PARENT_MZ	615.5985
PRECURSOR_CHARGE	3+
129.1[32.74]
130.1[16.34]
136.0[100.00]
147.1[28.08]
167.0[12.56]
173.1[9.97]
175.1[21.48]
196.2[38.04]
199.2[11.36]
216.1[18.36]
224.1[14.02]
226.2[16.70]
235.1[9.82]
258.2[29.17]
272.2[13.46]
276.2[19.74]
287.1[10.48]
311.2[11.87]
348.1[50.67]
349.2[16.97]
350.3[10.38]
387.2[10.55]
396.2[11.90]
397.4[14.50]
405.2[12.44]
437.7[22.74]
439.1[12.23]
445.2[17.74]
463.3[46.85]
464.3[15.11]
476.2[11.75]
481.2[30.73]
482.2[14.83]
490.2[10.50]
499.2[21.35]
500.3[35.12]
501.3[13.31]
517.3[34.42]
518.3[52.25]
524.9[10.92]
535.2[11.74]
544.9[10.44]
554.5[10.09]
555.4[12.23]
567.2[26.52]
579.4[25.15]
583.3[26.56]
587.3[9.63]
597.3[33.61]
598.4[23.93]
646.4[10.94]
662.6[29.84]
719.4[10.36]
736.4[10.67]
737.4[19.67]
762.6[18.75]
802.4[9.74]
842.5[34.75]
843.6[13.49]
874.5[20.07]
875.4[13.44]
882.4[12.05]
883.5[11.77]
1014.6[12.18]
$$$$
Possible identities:
1. GS[Phospho]PSLGASPHHSSTGEEK: about even
2. GSPS[Phospho]LGASPHHSSTGEEK: less likely
3. GSPSLGAS[Phospho]PHHSSTGEEK: less likely
The site of the modification is ambiguous.
Taxon: Mus musculus
Observed mass: 1843.774 Da
Annotated peaks (best match): {"147.1": "y1", "276.2": "y2", "405.2": "y3", "874.5": "y8", "662.6": "y13²⁺", "762.6": "y15²⁺", "579.4": "b6", "129.1": "y1-H2O", "445.2": "y4-NH3", "224.1": "b3-H3PO4", "311.2": "b4-H3PO4", "481.2": "b15³⁺ or b6-H3PO4", "736.4": "b16-H3PO4²⁺ or b9-H3PO4", "737.4": "y7 or b8", "583.3": "prec-H3PO4³⁺", "875.4": "y8 iso1"}

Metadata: The sample was sourced from Mus musculus. Acquisition was done on Orbitrap Fusion Lumos. MS2 resolution: low (0.5 m/z tolerance).